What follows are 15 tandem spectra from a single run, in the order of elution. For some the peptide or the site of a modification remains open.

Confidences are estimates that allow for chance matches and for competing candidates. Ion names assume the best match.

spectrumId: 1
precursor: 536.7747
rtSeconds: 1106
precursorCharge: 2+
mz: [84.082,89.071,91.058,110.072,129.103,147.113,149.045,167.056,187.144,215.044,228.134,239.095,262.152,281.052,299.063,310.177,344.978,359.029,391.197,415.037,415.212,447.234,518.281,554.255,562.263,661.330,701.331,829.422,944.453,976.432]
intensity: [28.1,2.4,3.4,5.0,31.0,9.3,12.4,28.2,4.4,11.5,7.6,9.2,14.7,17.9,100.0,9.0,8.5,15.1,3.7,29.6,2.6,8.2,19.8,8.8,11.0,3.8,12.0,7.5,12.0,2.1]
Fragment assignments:
* 262.152 = y2
* 391.197 = y3
* 554.255 = y4
* 701.331 = y5
* 829.422 = y6
* 415.212 = y6^2
* 944.453 = y7
* 84.082 = immonium K-NH3
Hits:
  KDKFYESR (prob. 90%)
Mods: none; Matched intensity: 20%; Stretches of unproven order: S7-R8

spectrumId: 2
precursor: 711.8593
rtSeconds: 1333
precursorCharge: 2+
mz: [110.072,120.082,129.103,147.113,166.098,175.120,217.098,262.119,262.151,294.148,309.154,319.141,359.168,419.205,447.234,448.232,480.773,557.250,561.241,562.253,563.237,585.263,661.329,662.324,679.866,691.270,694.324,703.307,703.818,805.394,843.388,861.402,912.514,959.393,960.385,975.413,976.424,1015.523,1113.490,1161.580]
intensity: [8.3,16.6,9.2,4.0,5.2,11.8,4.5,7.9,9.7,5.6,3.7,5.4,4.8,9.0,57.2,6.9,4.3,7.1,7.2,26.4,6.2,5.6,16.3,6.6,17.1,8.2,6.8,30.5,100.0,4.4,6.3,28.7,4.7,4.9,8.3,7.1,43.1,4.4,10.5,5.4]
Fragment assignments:
* 147.113 = y1
* 294.148 = y2
* 262.119 = b2
* 319.141 = b3
* 805.394 = b7
* 1015.523 = b9
* 129.103 = y1-H2O
* 679.866 = precursor-CH4SO^2
* 120.082 = immonium F
Hits:
  FNGQTTRPINM[Oxidation]K (prob. 90%)
Mods: oxidation on M11; Matched intensity: 14%; Stretches of unproven order: F1-N2, Q4-R7, P8-I9

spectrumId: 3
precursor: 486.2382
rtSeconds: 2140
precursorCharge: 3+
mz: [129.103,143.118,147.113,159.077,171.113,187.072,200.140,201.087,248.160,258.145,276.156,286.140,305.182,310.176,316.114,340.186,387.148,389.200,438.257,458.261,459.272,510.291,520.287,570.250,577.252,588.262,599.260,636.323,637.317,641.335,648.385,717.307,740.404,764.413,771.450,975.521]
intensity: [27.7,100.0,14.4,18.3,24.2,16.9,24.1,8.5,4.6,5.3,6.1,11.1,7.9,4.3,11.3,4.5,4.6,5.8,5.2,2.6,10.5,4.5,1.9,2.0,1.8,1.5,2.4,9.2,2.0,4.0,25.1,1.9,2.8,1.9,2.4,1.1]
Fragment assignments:
* 147.113 = y1
* 310.176 = y2
* 510.291 = y4
* 641.335 = y5
* 740.404 = y6
* 258.145 = b2
* 588.262 = b5
* 717.307 = b6
* 129.103 = y1-H2O
* 570.250 = b5-H2O
Hits:
  KEENSEVMSLYK (prob. 90%)
Mods: none; Matched intensity: 18%; Stretches of unproven order: K1-E2, E3-S5, S9-L10

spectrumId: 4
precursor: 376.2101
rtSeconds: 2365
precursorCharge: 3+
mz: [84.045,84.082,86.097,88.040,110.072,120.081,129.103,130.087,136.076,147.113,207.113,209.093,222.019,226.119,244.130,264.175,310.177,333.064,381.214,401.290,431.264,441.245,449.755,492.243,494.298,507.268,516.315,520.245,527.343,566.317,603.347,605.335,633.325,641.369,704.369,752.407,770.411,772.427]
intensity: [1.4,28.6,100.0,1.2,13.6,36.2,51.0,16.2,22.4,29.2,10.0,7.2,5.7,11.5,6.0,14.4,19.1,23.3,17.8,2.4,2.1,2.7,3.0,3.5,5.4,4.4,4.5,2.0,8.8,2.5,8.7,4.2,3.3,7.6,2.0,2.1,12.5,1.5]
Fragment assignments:
* 147.113 = y1
* 310.177 = y2
* 381.214 = y3
* 494.298 = y4
* 641.369 = y5
* 770.411 = y6
* 449.755 = y7^2
* 507.268 = y8^2
* 633.325 = b5
* 129.103 = y1-H2O
* 130.087 = y1-NH3
* 441.245 = y7-NH3^2
* 244.130 = internal-DK
* 520.245 = internal-DKEF
* 84.045 = immonium E-H2O
* 84.082 = immonium K-NH3
* 86.097 = immonium L/I
* 88.040 = immonium D
* 120.081 = immonium F
* 136.076 = immonium Y
Hits:
  IDKEFLAYK (prob. 99%)
Mods: none; Matched intensity: 74%; Stretches of unproven order: none

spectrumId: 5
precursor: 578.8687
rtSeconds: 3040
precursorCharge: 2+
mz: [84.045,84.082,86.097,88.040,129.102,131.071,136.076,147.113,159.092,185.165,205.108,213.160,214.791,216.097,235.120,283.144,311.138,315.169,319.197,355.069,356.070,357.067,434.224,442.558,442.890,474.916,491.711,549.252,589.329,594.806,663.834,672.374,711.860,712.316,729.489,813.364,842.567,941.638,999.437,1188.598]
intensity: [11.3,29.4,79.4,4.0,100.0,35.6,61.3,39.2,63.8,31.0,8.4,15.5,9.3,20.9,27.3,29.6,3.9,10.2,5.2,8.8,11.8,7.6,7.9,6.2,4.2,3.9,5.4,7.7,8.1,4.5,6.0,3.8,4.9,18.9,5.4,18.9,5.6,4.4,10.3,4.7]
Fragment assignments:
* 147.113 = y1
* 729.489 = y6
* 842.567 = y7
* 941.638 = y8
* 216.097 = b2
* 315.169 = b3
* 129.102 = y1-H2O
* 84.082 = immonium K-NH3
* 86.097 = immonium L/I
* 88.040 = immonium D
Hits:
  TNVIKDIILK (prob. 90%)
Mods: none; Matched intensity: 40%; Stretches of unproven order: T1-N2, K5-L9

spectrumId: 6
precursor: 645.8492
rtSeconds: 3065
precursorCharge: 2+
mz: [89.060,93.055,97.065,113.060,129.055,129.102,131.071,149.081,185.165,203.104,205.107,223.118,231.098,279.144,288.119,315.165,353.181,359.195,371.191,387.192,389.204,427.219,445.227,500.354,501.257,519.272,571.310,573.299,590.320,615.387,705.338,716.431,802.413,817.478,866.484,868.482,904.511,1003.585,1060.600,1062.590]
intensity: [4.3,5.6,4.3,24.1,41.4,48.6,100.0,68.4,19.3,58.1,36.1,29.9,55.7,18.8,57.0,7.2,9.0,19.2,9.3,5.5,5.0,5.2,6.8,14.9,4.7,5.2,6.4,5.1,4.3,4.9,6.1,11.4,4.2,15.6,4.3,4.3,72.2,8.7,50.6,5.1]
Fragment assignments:
* 500.354 = y4
* 615.387 = y5
* 716.431 = y6
* 817.478 = y7
* 904.511 = y8
* 1003.585 = y9
* 1060.600 = y10
* 231.098 = b2
* 288.119 = b3
* 387.192 = b4
* 203.104 = a2
* 359.195 = a4
* 389.204 = internal-VSTT
Hits:
  TEGVSTTDLIVR (prob. 99%)
Mods: none; Matched intensity: 44%; Stretches of unproven order: T1-E2, L9-R12

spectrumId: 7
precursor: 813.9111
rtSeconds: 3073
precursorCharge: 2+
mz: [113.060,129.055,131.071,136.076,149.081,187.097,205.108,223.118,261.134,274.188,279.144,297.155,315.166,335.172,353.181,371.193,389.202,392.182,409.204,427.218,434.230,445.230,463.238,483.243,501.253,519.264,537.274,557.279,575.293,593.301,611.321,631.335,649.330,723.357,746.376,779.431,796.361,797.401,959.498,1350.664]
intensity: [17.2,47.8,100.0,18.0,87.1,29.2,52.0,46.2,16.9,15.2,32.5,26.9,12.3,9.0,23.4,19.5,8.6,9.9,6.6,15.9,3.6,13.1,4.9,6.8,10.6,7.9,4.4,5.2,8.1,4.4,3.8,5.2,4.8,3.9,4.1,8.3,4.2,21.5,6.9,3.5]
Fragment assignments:
* 274.188 = y2
* 746.376 = y6
* 959.498 = y8
* 1350.664 = y11
* 392.182 = b3
* 136.076 = immonium Y
Hits:
  YLDYLNVDKNDVR (prob. 90%)
Mods: none; Matched intensity: 8%; Stretches of unproven order: Y1-L2, Y4-L5, N6-V7, D8-D11, V12-R13

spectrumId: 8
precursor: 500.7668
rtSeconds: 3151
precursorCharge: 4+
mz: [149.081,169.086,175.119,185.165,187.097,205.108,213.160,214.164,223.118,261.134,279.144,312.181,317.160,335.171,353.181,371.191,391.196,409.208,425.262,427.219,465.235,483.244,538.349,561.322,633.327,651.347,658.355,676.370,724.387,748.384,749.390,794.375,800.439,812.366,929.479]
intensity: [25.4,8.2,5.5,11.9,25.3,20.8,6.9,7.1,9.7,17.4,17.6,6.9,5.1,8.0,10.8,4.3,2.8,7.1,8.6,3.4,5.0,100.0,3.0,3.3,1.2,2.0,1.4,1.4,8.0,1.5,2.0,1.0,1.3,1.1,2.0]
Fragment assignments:
* 175.119 = y1
* 312.181 = y2
* 425.262 = y3
* 538.349 = y4
* 800.439 = y6
* 929.479 = y7
* 812.366 = b7-H2O
Hits:
  ENTLDKEIKEDFLIHR (prob. 90%)
Mods: none; Matched intensity: 8%; Stretches of unproven order: E1-K9, D11-F12

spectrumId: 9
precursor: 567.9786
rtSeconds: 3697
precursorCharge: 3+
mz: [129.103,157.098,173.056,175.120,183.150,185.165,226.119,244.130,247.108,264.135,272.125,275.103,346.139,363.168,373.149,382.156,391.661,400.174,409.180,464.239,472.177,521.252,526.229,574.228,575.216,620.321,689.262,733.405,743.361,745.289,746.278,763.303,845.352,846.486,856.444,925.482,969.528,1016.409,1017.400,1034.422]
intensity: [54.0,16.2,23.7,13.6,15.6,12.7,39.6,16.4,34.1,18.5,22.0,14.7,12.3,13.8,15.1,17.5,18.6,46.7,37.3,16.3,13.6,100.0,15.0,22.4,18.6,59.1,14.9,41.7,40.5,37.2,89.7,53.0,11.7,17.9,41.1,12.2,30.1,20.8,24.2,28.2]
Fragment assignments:
* 175.120 = y1
* 521.252 = y5
* 620.321 = y6
* 733.405 = y7
* 846.486 = y8
* 743.361 = b6
* 856.444 = b7
* 969.528 = b8
Hits:
  KEEINEIILVGGMTR (prob. 90%)
Mods: none; Matched intensity: 30%; Stretches of unproven order: K1-E6, G11-T14

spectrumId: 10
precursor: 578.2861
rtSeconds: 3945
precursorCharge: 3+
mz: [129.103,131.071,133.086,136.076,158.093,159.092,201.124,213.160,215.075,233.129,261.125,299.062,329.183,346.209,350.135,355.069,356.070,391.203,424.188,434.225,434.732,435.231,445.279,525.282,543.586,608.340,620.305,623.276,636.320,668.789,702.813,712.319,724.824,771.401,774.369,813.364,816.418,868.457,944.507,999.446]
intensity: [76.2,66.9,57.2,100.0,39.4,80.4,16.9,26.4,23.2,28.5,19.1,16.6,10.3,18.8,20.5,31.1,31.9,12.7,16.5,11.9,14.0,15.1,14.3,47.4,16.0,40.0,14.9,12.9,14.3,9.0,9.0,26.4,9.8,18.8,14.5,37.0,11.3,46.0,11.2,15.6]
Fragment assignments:
* 346.209 = y3
* 445.279 = y4
* 608.340 = y5
* 771.401 = y6
* 868.457 = y7
* 434.732 = y7^2
* 129.103 = y1-H2O
* 201.124 = y2-NH3
* 329.183 = y3-NH3
* 350.135 = internal-YAD
* 424.188 = internal-PYY
* 136.076 = immonium Y
* 435.231 = y7^2 13C
Hits:
  SSVYADLEPYYVQAK (prob. 90%)
Mods: none; Matched intensity: 37%; Stretches of unproven order: S1-E8, Q13-K15

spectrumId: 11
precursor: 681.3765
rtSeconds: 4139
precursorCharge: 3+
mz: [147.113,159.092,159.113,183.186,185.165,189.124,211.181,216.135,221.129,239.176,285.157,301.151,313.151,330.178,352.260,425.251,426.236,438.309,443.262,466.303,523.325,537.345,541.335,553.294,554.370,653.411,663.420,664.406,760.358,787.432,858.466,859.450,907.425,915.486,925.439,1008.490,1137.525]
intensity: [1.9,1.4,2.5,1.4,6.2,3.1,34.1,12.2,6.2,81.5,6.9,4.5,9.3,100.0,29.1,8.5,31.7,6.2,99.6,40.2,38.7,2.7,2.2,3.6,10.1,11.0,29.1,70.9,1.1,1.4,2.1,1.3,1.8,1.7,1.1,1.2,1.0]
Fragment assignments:
* 147.113 = y1
* 787.432 = y8
* 858.466 = y9
* 915.486 = y18^2
* 185.165 = a2
Hits:
  IVNSAEVKETLALAEAAANK (prob. 60%)

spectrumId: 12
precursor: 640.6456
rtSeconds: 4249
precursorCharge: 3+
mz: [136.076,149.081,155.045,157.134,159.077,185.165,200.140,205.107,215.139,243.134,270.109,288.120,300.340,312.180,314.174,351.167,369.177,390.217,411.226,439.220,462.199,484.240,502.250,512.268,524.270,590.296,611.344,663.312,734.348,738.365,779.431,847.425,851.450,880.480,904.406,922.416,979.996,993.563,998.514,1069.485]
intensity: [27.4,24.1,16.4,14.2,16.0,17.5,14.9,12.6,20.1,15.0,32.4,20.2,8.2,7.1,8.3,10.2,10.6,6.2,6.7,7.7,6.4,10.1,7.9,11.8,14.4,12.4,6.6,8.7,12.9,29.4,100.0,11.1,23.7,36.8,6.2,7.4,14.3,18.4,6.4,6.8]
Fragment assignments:
* 524.270 = y4
* 738.365 = y6
* 851.450 = y7
* 998.514 = y8
* 590.296 = b5
* 922.416 = b8
* 1069.485 = b9
* 904.406 = b8-H2O
Hits:
  KSM[Oxidation]NIMNSFLVDTFEK (prob. 85%)
Mods: oxidation on M3; Matched intensity: 16%; Stretches of unproven order: K1-I5, M6-S8, V11-D12, T13-K16

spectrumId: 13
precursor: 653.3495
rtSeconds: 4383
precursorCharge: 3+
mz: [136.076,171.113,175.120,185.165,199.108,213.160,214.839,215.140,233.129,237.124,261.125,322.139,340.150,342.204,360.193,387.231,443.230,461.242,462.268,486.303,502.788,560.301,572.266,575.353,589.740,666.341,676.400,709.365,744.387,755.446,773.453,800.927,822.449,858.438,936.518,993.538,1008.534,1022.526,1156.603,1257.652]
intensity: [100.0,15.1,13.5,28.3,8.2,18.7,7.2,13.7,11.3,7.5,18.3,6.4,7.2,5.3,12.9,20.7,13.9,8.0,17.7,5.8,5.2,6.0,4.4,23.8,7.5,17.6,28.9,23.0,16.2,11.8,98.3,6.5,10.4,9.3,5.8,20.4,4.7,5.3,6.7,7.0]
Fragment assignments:
* 175.120 = y1
* 462.268 = y4
* 575.353 = y5
* 676.400 = y6
* 773.453 = y7
* 387.231 = y7^2
* 936.518 = y8
* 993.538 = y9
* 1156.603 = y10
* 1257.652 = y11
* 213.160 = b2
* 342.204 = b3
* 1022.526 = b9
* 755.446 = y7-H2O
* 185.165 = a2
* 171.113 = internal-PT-CO
* 199.108 = internal-PT
* 215.140 = internal-TL
* 233.129 = internal-PY-CO
* 261.125 = internal-PY
* 322.139 = internal-TYG
* 360.193 = internal-PYV
* 461.242 = internal-PYVT
* 136.076 = immonium Y
Hits:
  IVEPYVTYGYPTLSTVR (prob. 99%)
Mods: none; Matched intensity: 77%; Stretches of unproven order: I1-V2, P4-V6, S14-V16

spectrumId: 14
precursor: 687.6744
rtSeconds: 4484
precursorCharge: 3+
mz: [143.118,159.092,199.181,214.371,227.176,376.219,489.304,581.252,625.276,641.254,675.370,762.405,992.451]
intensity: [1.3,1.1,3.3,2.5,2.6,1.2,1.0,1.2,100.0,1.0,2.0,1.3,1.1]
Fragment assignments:
* 376.219 = y4
* 489.304 = y5
* 675.370 = y7
* 762.405 = y8
* 992.451 = y10
* 227.176 = b2
* 199.181 = a2
* 159.092 = immonium W
Hits:
  LIVWNINTDDDSGEIGTAK (prob. 90%)
Mods: none; Matched intensity: 11%; Stretches of unproven order: V3-D9, G13-E14, G16-K19

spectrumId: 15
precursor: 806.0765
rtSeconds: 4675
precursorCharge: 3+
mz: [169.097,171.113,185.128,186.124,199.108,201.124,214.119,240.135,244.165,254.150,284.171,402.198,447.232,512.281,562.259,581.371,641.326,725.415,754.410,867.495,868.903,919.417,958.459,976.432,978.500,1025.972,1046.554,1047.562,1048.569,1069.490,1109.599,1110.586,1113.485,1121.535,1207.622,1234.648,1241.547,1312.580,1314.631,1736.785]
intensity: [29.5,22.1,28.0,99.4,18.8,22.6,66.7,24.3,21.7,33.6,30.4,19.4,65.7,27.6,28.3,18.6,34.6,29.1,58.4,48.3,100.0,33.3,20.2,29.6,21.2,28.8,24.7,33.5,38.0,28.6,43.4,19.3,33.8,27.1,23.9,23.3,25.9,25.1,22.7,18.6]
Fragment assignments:
* 284.171 = y2
* 512.281 = y4
* 641.326 = y5
* 754.410 = y6
* 867.495 = y7
* 1109.599 = y9
* 214.119 = b2
* 186.124 = a2
Hits:
  NVVSKDLSDYWNQLLEVEHK (prob. 90%)
Mods: none; Matched intensity: 30%; Stretches of unproven order: N1-V2, V3-W11, N12-Q13, V17-E18, H19-K20

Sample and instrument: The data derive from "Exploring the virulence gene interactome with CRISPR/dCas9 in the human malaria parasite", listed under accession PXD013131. Species: Plasmodium falciparum 3D7. Formaldehyde cross-linked ring-stage parasites, nuclear chromatin sonicated, anti-HA immunoprecipitation of dCas9-3HA, on-bead trypsin/LysC digestion, C18 StageTip desalting; nanoLC-MS/MS data-dependent label-free on Q Exactive HF-X. Digestion enzyme: trypsin. Which instrument and fragmentation? Q Exactive HF-X and HCD.